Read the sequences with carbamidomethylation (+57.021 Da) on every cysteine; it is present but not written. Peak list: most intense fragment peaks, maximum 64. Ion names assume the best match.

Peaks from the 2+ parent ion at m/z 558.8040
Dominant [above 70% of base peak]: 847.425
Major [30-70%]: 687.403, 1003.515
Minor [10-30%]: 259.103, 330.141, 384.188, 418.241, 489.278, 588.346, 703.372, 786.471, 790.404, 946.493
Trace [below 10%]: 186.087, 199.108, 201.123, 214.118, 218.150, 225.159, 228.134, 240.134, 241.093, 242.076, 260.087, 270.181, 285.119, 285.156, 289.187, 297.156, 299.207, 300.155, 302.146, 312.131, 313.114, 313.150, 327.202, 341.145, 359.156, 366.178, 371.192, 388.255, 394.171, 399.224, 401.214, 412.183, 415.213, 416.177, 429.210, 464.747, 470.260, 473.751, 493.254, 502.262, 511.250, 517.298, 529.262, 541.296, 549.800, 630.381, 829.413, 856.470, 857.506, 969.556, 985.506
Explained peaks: y4 = 418.241 | y5 +A = 489.278 | y6 +V = 588.346 | y7 +D = 703.372 | y8 +S = 790.404 | y9 +G = 847.425 | y10 +V = 946.493 | y10^2+ = 473.751 | y11 +G = 1003.515 | y11^2+ = 502.262 | b3 +IGV = 270.181 | b4 +G = 327.202 | b6 +SD = 529.262 | y4-17 = 401.214 | y9-18 = 829.413 | y9-18^2+ = 415.213 | y10-18^2+ = 464.747 | y11-18 = 985.506 | y11-18^2+ = 493.254 | b6-18 = 511.250 | a4 = 299.207 | p-18^2+ = 549.800 | internal GVG = 214.118 | internal VAG = 228.134 | internal GSD-18 = 242.076 | internal GSD = 260.087 | internal VGSD = 359.156
Candidates, best first:
1. IGVGSDVAGSVR, 99%
PTMs: none
Theoretical neutral mass: 1115.5935 Da
Share of listed intensity explained: 56%
Backbone bonds with an ion: 8 of 11
From protein: amidase (CTHT_0059210, G0SD75)
Location: 207-218
Residues the ladder does not order: G9-R12
Likely also present: SGNAVGLEVAAK [z=2] - y2 = 218.150 | b3 = 259.103 | y3 = 289.187 | b4 = 330.141 | y4 = 388.255 | b5 = 429.210 | y5 = 517.298 | y6 = 630.381 | y7 = 687.403 | y8 = 786.471 | y9 = 857.506

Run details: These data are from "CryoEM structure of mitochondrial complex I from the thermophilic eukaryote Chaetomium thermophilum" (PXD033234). Sample organism: Thermochaetoides thermophila. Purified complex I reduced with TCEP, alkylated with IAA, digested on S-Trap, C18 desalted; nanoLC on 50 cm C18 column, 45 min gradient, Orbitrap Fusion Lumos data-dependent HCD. Sample conditions: material: purified mitochondrial complex I. Enzymatic digestion was performed using trypsin. Fragment spectra were generated by HCD and measured on Orbitrap Fusion Lumos.